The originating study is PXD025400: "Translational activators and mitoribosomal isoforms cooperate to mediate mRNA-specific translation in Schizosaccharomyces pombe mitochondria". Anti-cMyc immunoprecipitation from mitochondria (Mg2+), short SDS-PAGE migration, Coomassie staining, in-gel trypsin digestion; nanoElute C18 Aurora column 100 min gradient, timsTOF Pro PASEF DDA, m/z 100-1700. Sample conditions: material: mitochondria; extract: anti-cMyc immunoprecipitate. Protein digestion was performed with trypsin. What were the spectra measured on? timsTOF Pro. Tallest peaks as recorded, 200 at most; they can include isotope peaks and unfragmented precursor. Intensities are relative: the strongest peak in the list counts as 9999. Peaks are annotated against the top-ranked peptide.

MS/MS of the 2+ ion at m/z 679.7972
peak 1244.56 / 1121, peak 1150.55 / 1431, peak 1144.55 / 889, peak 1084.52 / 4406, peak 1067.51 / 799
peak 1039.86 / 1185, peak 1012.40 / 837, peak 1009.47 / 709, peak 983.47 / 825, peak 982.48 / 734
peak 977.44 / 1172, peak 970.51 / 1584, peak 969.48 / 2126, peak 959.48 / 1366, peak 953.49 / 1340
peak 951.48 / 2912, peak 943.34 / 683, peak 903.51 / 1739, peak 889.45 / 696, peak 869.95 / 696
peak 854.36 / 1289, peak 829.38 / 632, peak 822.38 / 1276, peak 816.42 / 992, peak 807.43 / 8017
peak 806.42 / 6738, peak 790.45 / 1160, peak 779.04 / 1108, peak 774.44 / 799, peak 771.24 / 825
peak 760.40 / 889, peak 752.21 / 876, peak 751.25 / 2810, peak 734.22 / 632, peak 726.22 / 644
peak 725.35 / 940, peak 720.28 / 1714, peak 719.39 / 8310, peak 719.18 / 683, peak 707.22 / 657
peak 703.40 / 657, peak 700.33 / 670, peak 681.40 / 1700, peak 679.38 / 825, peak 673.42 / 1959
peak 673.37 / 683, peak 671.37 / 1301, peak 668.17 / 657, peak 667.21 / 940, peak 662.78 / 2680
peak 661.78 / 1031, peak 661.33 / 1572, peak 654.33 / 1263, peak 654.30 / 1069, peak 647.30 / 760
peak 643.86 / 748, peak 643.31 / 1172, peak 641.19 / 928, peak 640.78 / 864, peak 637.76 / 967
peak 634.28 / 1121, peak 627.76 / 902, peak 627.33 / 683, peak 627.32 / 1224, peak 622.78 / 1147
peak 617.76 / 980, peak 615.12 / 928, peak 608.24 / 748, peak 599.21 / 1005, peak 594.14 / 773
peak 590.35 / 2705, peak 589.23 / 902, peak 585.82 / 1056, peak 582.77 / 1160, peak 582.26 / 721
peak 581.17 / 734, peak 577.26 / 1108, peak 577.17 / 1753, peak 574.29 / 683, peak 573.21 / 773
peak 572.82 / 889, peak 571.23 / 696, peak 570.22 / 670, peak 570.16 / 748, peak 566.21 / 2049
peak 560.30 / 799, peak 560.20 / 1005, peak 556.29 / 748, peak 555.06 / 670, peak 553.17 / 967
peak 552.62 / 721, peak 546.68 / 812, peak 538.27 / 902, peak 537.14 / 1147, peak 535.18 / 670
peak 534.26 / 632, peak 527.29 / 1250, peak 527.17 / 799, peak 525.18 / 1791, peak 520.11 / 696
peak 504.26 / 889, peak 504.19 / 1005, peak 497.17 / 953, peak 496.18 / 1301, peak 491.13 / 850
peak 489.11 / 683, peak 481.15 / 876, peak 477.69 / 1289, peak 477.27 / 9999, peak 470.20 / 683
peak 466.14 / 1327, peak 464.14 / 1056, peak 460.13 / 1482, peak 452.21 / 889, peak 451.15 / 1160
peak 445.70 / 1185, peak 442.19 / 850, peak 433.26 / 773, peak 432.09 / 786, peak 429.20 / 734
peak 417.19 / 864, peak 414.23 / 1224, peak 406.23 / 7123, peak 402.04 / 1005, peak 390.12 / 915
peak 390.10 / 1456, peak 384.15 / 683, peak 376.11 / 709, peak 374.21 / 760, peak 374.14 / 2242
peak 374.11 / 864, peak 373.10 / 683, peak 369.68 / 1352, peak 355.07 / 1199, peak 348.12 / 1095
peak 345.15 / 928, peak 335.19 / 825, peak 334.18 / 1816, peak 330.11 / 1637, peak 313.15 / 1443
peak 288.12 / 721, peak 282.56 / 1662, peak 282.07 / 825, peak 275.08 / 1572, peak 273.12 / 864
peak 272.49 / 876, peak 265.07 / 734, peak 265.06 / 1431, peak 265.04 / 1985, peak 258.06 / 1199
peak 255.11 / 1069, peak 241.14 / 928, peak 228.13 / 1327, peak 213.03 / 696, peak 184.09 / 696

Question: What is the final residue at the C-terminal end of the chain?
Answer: That is lysine (K).

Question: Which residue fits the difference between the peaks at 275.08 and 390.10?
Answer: For a gap of 115.02, the match is aspartate (D), with residue mass 115.03.

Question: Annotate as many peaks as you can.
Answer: b2-NH3+ = 258.06 | b2+ = 275.08 | y3+ = 335.19 | b3+ = 390.10 | y4+ = 406.23 | y5+ = 477.27 | a4+ = 525.18 | b4+ = 553.17 | y6+ = 590.35 | y11++ = 622.78 | y7+ = 719.39 | b6-H2O+ = 751.25 | b6-NH3+ = 752.21 | y8+ = 806.42 | y9-H2O+ = 951.48 | y9+ = 969.48 | y10-NH3+ = 1067.51 | y10+ = 1084.52 | y11+ = 1244.56

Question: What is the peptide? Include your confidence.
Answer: NC[+57.0215]DYSEIAATSK (near certain)

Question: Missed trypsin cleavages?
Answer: No site was missed.

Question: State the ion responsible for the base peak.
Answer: The ion y5+ accounts for m/z 477.27: the last 5 residues (AATSK), charge 1+.